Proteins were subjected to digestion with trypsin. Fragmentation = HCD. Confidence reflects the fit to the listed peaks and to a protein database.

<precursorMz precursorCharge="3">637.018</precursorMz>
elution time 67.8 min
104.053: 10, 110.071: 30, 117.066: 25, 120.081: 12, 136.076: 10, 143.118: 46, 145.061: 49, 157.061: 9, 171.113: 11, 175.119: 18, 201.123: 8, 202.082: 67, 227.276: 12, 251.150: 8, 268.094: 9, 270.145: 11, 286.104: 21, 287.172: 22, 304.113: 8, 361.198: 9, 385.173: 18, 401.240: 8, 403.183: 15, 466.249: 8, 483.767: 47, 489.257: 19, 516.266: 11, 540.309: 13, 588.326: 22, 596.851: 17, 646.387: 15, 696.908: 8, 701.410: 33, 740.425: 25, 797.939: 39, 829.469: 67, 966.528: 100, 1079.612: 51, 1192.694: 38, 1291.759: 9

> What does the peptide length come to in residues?
Number of residues: 17.

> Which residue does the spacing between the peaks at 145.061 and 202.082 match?
The gap equals 57.021 and corresponds to glycine (G), which has a residue mass of 57.021.

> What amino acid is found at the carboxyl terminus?
Arginine, i.e. R.

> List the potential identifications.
{"SGGLDSTVLLHQLVQWR": 0.99}

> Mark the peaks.
110.071 imm H
117.066 a2
143.118 internal GL-CO
145.061 b2
171.113 internal GL
175.119 y1
201.123 internal TV
202.082 b3
251.150 internal LH
286.104 internal DST-H2O
304.113 internal DST
361.198 y2
401.240 internal STVL
403.183 internal DSTV
483.767 y7 2+
489.257 y3
540.309 y8 2+
588.326 y4
596.851 y9 2+
646.387 y10 2+
696.908 y11 2+
701.410 y5
740.425 y12 2+
797.939 y13 2+
829.469 y6
966.528 y7
1079.612 y8
1192.694 y9
1291.759 y10

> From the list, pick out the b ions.
b2 and b3.

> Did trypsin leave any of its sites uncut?
Count: 0.